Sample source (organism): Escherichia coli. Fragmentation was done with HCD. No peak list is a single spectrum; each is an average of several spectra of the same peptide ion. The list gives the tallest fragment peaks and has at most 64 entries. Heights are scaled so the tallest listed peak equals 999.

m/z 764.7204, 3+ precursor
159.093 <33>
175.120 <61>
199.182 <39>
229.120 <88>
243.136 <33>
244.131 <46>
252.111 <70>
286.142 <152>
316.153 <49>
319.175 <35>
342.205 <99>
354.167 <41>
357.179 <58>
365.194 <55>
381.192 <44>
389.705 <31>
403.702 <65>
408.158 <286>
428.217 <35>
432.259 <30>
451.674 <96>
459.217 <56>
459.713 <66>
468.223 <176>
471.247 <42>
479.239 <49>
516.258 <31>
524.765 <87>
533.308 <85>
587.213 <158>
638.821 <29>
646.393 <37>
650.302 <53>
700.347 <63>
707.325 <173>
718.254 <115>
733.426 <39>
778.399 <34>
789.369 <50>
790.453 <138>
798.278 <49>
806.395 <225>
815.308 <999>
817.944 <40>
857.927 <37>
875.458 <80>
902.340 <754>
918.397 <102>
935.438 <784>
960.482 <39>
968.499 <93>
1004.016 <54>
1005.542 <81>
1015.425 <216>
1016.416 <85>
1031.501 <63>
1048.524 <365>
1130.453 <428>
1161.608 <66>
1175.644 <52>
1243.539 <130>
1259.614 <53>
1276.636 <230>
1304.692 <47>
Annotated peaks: 175.120 y1; 319.175 y3; 432.259 y4; 533.308 y5; 646.393 y6; 733.426 y7; 790.453 y8; 1005.542 y10; 1175.644 y12; 1304.692 y13; 817.944 y16++; 875.458 y17++; 968.499 y18++; 1004.016 y19++; 286.142 b3; 357.179 b4; 159.093 imm W
Proposed sequence: ADVAWDTTKEGLSQGSITLSGR (confidence 90%)
Elemental formula: C97H158N28O36 | Theoretical neutral mass: 2291.1394 Da | Explained intensity: 14%